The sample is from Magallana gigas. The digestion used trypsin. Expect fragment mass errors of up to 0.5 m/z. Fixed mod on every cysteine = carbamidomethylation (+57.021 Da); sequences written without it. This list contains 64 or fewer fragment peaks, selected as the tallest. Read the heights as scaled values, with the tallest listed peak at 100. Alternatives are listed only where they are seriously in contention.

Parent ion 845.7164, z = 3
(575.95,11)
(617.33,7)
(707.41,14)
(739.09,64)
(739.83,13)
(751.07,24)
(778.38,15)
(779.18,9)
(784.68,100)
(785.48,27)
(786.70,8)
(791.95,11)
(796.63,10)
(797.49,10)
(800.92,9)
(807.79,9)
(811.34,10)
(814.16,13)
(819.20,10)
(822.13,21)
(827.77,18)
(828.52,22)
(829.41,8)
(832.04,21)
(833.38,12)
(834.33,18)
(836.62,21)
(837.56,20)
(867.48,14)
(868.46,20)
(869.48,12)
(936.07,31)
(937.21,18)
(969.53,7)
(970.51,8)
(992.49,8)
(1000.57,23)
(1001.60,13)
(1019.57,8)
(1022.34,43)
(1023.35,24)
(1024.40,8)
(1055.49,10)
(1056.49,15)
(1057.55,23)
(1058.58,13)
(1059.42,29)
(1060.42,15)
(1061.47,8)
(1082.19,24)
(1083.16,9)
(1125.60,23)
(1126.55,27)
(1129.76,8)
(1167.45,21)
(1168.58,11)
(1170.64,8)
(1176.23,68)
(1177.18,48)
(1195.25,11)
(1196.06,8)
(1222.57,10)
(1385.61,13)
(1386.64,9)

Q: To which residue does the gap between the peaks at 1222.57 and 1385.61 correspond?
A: The peaks are 163.04 apart, matching tyrosine (Y) with residue mass 163.06.

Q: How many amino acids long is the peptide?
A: Peptide length = 23 residues.

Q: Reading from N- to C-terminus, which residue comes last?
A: The residue is lysine (K).

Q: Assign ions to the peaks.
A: 707.41: y7+ | 1022.34: y10+ +GEE | 575.95: y11++ +K | 739.09: y13++ +YY | 796.63: y14++ +D | 832.04: y15++ +A | 867.48: y16++ +A | 936.07: y17++ +H | 1000.57: y18++ +E | 1082.19: y19++ +Y | 1125.60: y20++ +S | 1176.23: y21++ +T | 784.68: y21+++ | 1059.42: b10+ | 1222.57: b11+ +Y | 1385.61: b12+ +Y | 1195.25: b22++ | 1023.35: y10+ M+1 | 1060.42: b10+ M+1 | 1386.64: b12+ M+1

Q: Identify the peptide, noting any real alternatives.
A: {"AITSYEHAADYYKGEESNSSANK": "99%"}

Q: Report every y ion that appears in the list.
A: y7, y10, y11, y13, y14, y15, y16, y17, y18, y19, y20 and y21.